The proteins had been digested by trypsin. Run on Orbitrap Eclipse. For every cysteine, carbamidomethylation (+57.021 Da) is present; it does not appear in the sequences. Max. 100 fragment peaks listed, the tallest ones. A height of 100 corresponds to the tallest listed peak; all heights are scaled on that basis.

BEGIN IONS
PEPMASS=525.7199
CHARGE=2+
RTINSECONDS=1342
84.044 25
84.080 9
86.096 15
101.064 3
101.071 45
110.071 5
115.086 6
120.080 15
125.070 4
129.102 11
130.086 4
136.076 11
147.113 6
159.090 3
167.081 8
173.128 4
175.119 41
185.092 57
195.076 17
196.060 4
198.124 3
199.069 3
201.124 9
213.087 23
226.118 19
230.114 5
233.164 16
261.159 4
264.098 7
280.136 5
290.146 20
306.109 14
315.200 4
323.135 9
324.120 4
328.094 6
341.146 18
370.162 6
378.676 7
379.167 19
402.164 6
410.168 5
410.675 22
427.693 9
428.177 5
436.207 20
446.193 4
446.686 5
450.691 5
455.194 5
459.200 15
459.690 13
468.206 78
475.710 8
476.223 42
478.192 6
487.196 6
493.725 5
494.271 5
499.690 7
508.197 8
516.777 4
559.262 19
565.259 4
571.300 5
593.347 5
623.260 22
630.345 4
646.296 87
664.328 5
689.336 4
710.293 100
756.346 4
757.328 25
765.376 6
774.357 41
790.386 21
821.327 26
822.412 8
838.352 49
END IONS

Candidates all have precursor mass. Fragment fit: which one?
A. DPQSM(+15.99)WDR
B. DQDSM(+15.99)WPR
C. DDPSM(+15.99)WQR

Answer: A

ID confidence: very strong, 99%
Interpreted peaks: [(175.119, "y1"), (290.146, "y2"), (476.223, "y3"), (623.260, "y4"), (710.293, "y5"), (838.352, "y6"), (468.206, "y7(2+)"), (213.087, "b2"), (341.146, "b3"), (428.177, "b4"), (459.200, "y3-17"), (559.262, "y4-64"), (646.296, "y5-64"), (774.357, "y6-64"), (821.327, "y6-17"), (410.675, "y6-18(2+)"), (436.207, "y7-64(2+)"), (459.690, "y7-17(2+)"), (195.076, "b2-18"), (323.135, "b3-18"), (324.120, "b3-17"), (410.168, "b4-18"), (185.092, "a2"), (198.124, "int PQ-28"), (226.118, "int PQ"), (84.044, "Q-17 immonium"), (101.071, "Q immonium"), (159.090, "W immonium")]